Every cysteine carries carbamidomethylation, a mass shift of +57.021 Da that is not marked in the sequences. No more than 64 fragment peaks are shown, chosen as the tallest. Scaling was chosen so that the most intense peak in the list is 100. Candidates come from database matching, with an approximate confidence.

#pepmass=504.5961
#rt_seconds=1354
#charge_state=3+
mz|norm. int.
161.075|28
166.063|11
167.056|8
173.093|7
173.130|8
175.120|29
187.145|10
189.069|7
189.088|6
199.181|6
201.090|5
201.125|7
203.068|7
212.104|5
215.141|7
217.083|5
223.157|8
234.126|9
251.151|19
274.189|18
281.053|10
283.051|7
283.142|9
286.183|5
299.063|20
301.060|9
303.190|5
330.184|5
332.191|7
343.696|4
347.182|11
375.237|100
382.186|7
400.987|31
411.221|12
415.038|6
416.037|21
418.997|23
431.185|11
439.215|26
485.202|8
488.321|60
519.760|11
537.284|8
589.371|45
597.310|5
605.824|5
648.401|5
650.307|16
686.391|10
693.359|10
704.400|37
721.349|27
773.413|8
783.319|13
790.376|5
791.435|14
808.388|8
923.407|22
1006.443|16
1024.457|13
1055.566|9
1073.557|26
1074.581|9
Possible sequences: {"GMIHPNASDTLTVR": "99%"}
Backbone bonds with an ion: 11 of 13 | Taxon: Methylocapsa palsarum | Observed mass: 1510.766 Da | Order taken from the database: G1-M2, P5-N6
What each peak is:
mz,ion
375.237,y_3+
488.321,y_4+
589.371,y_5+
704.400,y_6+
175.120,y_1+
161.075,a_2+
721.349,b_7+
439.215,b_4+
1073.557,y_10+
923.407,b_9+
251.151,IH internal
274.189,y_2+
650.307,b_6+
1006.443,b_10-H2O+
791.435,y_7+
1024.457,b_10+
411.221,a_4+
686.391,y_6-H2O+
187.145,TL-CO internal
1055.566,y_10-H2O+
283.142,PNA internal
808.388,b_8+
485.202,PNASD internal
537.284,y_10++
223.157,IH-CO internal
773.413,y_7-H2O+
173.130,TV-CO internal
189.069,b_2+
201.125,TV internal
203.068,SD internal
215.141,TL internal
189.088,DT-CO internal
286.183,y_5-H2O++
605.824,y_11++
597.310,y_11-NH3++
790.376,b_8-H2O+
212.104,PN internal
217.083,DT internal
343.696,y_6-H2O++

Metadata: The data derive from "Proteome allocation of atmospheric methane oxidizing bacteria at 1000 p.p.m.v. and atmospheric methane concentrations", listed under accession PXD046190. Organisms in this study: Methylocystis rosea SV97 and Methylocapsa palsarum. Protease: trypsin. Acquisition: HCD on Orbitrap Exploris 480.